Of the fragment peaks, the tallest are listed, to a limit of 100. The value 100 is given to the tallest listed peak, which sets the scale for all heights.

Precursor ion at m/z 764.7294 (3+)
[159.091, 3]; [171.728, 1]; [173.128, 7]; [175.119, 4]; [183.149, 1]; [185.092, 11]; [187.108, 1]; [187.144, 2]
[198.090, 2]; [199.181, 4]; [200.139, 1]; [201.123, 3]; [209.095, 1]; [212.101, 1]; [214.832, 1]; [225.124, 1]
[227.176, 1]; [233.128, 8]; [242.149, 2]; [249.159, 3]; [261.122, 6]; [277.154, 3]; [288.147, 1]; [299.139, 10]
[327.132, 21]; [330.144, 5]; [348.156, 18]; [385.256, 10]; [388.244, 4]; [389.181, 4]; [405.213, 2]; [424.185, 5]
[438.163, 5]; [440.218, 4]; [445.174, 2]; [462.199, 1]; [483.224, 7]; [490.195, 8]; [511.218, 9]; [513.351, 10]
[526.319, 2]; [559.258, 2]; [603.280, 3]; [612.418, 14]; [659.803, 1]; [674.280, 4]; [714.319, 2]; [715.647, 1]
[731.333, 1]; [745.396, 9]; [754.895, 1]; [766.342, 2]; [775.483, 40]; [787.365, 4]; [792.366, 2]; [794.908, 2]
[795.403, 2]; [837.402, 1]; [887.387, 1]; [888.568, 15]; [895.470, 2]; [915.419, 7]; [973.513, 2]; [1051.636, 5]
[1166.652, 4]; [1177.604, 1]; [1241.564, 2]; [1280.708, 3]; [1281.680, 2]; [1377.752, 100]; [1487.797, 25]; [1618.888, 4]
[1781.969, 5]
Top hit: SPYYYLQPNDYIYVKPLR
Confidence: high, 99%
Also possible: none
Chemical formula: C111H158N24O29
Measured neutral mass: 2291.166 Da
Residues the ladder does not order: S1-P2, P16-L17
Fragment annotation: {"1377.752": "y11", "775.483": "y6", "1487.797": "y12-18", "327.132": "int. YY", "348.156": "b3", "888.568": "y7", "612.418": "y5", "185.092": "b2", "385.256": "y3", "513.351": "y4", "299.139": "int. YY-28", "511.218": "b4", "233.128": "int. PY-28", "490.195": "int. YYY", "915.419": "b7", "483.224": "a4", "261.122": "int. PY", "1051.636": "y8", "330.144": "b3-18", "424.185": "int. PYY", "1781.969": "y14", "674.280": "b5", "175.119": "y1", "787.365": "b6", "1618.888": "y13", "388.244": "y6^2+", "440.218": "int. YYL", "1166.652": "y9", "277.154": "int. YL", "603.280": "int. YYYL", "1280.708": "y10", "249.159": "int. YL-28", "242.149": "int. LQ", "405.213": "int. YLQ", "766.342": "int. PNDYIY", "526.319": "y8^2+", "212.101": "int. PN"}

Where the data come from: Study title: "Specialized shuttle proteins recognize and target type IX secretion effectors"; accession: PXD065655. The sample was prepared from Flavobacterium johnsoniae. The peptides come from proteins digested with trypsin. The mass spectrometer used for acquisition was Q Exactive Plus. Charge deconvolution was applied to those fragments whose charge was readable.